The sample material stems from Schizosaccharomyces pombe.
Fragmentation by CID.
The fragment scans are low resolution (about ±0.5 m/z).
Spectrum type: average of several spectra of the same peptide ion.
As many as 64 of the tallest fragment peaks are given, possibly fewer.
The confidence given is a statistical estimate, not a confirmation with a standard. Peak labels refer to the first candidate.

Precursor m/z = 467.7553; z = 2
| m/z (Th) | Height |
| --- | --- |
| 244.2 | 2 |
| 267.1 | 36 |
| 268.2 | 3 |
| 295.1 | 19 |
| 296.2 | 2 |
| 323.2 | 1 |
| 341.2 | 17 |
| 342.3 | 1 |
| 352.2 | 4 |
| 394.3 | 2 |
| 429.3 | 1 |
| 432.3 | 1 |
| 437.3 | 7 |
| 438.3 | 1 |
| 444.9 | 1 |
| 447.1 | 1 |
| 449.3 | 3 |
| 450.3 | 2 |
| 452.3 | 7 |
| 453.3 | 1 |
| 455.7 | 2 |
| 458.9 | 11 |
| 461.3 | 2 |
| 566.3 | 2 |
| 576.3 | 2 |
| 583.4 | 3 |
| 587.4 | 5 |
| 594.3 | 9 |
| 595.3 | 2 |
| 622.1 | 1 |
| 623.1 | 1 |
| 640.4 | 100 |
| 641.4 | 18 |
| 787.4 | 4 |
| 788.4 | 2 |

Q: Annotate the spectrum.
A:
y2: 244.2
y3: 341.2
y5: 583.4
y6: 640.4
y7: 787.4
b2: 295.1
b3: 352.2
b5: 594.3
y4-H2O: 452.3
a2: 267.1
a4: 437.3
p-H2O(2+): 458.9
b5 M+1: 595.3
y6 M+1: 641.4

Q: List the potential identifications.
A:
  FFGIEPPK: 0.99

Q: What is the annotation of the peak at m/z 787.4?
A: Assignment for m/z 787.4: y7, i.e. the last 7 residues (FGIEPPK), charge 1+.

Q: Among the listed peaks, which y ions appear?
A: y2, y3, y5, y6 and y7.

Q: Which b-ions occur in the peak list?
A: b2, b3 and b5.